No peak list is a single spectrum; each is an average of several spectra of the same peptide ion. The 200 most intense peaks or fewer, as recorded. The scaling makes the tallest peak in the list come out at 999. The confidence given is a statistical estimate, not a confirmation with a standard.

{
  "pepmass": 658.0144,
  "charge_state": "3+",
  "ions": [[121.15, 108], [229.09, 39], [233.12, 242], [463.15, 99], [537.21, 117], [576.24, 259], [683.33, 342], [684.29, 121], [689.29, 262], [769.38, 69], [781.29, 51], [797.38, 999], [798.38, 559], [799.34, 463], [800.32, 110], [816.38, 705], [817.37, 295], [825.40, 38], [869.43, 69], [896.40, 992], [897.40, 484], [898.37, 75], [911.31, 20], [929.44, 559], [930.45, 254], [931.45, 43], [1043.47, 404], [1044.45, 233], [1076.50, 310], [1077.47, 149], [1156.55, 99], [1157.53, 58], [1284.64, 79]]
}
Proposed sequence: AHLDVFNVFLQILDDGR
P(correct): 0.90
Molecular formula: C90H138N24O26
Residues the ladder does not order: A1-F6, I12-R17
Peak identities: 683.33 [b6] | 684.29 [b6 iso1] | 769.38 [a7] | 797.38 [b7] | 798.38 [b7 iso1] | 816.38 [y7] | 817.37 [y7 iso1] | 896.40 [b8] | 897.40 [b8 iso1] | 929.44 [y8] | 930.45 [y8 iso1] | 1043.47 [b9] | 1044.45 [b9 iso1] | 1076.50 [y9] | 1077.47 [y9 iso1] | 1156.55 [b10] | 1157.53 [b10 iso1] | 1284.64 [b11]

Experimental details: The sample was obtained from Zea mays. Fragmentation was done with HCD. MS2 resolution: low (0.5 m/z tolerance).